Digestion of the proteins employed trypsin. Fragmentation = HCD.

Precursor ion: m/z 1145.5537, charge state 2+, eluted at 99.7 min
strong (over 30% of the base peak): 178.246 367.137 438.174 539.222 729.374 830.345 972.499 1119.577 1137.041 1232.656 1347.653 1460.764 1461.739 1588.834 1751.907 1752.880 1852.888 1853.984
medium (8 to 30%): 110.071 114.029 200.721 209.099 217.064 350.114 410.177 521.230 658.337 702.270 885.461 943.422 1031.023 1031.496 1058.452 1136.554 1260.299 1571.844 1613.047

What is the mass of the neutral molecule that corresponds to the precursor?
2289.093 Da, i.e. (m/z − 1.00728) × 2.

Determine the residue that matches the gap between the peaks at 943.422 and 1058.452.
A difference of 115.030 is observed; it matches aspartate (D), residue mass 115.027.

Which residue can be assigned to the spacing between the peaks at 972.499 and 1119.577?
The spacing of 147.078 matches phenylalanine (F), whose residue mass is 147.068.

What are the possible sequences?
1. DNHATYQLDLFSGVAHGFAAR (99%)

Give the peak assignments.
{"110.071": "imm(H)", "350.114": "b(3)-17", "367.137": "b(3)", "410.177": "a(4)", "438.174": "b(4)", "539.222": "b(5)", "658.337": "y(6)", "729.374": "y(7)", "830.345": "b(7)", "885.461": "y(9)", "943.422": "b(8)", "972.499": "y(10)", "1031.023": "y(19)^2", "1058.452": "b(9)", "1119.577": "y(11)", "1136.554": "prec-18^2", "1137.041": "prec-17^2", "1232.656": "y(12)", "1460.764": "y(14)", "1588.834": "y(15)", "1751.907": "y(16)"}

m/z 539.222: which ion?
The ion b(5) gives the peak at m/z 539.222; it corresponds to the first 5 residues (DNHAT), charge 1+.

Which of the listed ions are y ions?
y6, y7, y9, y10, y11, y12, y14, y15, y16 and y19.